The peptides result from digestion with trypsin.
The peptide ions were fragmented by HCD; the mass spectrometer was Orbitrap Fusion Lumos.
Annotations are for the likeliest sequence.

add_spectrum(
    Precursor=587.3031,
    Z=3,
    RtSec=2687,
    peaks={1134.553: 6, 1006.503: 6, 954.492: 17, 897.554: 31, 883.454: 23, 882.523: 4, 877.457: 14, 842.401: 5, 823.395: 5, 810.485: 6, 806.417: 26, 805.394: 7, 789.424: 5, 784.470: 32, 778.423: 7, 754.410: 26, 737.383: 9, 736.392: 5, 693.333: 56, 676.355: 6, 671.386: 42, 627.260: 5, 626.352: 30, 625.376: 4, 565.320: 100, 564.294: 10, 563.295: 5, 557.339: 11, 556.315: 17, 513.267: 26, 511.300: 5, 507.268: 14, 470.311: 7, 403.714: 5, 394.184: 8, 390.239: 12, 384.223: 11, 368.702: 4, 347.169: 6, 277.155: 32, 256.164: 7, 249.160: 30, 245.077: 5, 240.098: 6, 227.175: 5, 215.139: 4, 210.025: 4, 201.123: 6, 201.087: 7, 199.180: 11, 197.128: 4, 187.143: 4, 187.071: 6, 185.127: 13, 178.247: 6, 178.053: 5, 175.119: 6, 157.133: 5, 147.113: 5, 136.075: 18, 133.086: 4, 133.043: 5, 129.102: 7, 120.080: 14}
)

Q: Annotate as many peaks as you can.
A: y1 at 185.13, y2 at 256.16, b7++ at 347.17, y6-H2O++ at 368.70, y3 at 384.22, b4 at 394.18, b8++ at 403.71, b5 at 507.27, y4 at 513.27, b6 at 564.29, y5 at 626.35, b7 at 693.33, y6-H2O at 736.39, y6-NH3 at 737.38, y6 at 754.41, a8 at 778.42, b8 at 806.42, b9 at 877.46, y7 at 883.45, y8 at 954.49, b10 at 1006.50, b11 at 1134.55

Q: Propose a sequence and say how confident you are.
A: HGQALGELAEQLEQAR[+10.0083] (99%)

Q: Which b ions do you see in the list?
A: b4, b5, b6, b7, b8, b9, b10 and b11.

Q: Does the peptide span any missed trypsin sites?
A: There are none.

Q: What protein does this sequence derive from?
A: Myosin-14 (MYH14, Q7Z406), residues 1218 to 1233.

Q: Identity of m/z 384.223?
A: The m/z 384.223 peak is y3, meaning the last 3 residues (QAR), charge 1+.